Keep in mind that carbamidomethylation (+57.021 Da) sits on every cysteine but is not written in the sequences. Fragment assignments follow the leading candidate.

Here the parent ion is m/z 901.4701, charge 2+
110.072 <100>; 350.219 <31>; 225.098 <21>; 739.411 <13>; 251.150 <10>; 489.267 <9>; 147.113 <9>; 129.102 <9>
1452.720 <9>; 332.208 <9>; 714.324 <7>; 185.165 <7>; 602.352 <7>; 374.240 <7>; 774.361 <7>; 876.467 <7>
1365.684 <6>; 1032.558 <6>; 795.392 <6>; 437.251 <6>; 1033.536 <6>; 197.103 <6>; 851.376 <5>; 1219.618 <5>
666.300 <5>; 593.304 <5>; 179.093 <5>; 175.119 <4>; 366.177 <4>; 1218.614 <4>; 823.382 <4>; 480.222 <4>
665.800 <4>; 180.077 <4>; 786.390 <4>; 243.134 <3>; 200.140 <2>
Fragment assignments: 147.113 y1 +K; 374.240 y3 +NL; 489.267 y4 +D; 602.352 y5 +L; 739.411 y6 +H; 876.467 y7 +H; 1032.558 y9 +GV; 1218.614 y11 +GE; 1365.684 y12 +F; 1452.720 y13 +S; 795.392 y14^2+ +H; 350.219 b3 +VLH; 437.251 b4 +S; 129.102 y1-18; 786.390 y14-18^2+; 332.208 b3-18; 185.165 a2; 197.103 int HS-28; 225.098 int HS; 251.150 int LH; 366.177 int HLD; 480.222 int HLDN; 110.072 Imm-H; 1219.618 y11 isotope
Assignment: VLHSFGEGVHHLDNLK
ID confidence: very strong, 99%
Error: -0.8 ppm
Matched intensity: 83%
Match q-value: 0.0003
Order taken from the database: V1-L2, G6-E7, G8-V9, N14-L15

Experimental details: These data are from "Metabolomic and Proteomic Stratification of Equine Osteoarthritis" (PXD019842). The sample originates from Equus caballus. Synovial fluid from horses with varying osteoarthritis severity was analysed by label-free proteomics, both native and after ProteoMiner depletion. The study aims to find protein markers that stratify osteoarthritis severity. Sample conditions: material: synovial fluid; extract: native (no depletion). Digested with trypsin. Instrument used: Q Exactive.